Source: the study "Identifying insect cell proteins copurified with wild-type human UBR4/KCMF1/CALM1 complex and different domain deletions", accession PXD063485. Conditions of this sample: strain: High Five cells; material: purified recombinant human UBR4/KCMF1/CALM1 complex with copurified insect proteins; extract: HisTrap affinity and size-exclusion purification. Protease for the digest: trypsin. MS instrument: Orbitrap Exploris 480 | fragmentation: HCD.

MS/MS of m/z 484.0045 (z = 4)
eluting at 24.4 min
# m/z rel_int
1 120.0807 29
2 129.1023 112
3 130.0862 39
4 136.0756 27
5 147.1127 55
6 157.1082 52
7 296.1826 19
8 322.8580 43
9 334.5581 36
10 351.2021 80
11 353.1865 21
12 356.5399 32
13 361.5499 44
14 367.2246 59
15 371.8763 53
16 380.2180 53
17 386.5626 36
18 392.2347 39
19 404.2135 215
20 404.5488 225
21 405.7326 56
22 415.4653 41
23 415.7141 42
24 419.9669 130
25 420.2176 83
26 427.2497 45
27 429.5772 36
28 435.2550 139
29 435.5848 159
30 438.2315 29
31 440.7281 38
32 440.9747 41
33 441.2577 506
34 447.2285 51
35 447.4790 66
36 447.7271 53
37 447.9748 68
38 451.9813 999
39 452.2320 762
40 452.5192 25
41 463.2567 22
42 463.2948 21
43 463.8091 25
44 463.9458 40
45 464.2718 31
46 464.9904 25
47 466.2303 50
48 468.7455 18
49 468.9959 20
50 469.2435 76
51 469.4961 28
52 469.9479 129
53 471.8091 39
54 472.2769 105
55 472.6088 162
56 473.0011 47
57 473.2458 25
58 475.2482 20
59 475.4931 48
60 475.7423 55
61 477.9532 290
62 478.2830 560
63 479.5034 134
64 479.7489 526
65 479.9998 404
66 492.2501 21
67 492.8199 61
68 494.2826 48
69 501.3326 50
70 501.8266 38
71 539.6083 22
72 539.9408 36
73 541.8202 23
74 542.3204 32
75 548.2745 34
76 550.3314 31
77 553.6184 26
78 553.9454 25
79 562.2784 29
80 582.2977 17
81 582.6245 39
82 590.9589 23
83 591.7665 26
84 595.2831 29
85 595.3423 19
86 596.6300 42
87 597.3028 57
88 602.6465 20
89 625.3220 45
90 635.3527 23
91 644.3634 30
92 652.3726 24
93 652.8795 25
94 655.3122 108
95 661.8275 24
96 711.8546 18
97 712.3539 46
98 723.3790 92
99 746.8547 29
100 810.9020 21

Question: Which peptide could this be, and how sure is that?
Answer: RRPTIADREDEYRQK
Chance of being right: 0.99

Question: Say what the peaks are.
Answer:
m/z 147.11: y1
m/z 723.38: y5
m/z 562.28: y8++
m/z 655.31: y10++
m/z 711.85: y11++
m/z 810.90: y13++
m/z 157.11: b2++
m/z 405.73: b7++
m/z 322.86: b8+++
m/z 404.21: b10+++
m/z 447.23: b11+++
m/z 553.62: b13+++
m/z 129.10: y1-H2O
m/z 130.09: y1-NH3
m/z 353.19: y5-H2O++
m/z 296.18: b2-NH3
m/z 494.28: b4-NH3
m/z 597.30: b10-NH3++
m/z 661.83: b11-NH3++
m/z 479.50: prec-H2O++++
m/z 479.75: prec-NH3++++
m/z 136.08: Imm-Y
m/z 404.55: b10+++ 13C
m/z 480.00: prec-NH3++++ 13C

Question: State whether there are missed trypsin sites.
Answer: Count: 3. Location: after R1, R8 and R13.

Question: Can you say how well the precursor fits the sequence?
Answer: Against the calculated m/z of 484.0054, the error is -1.9 ppm.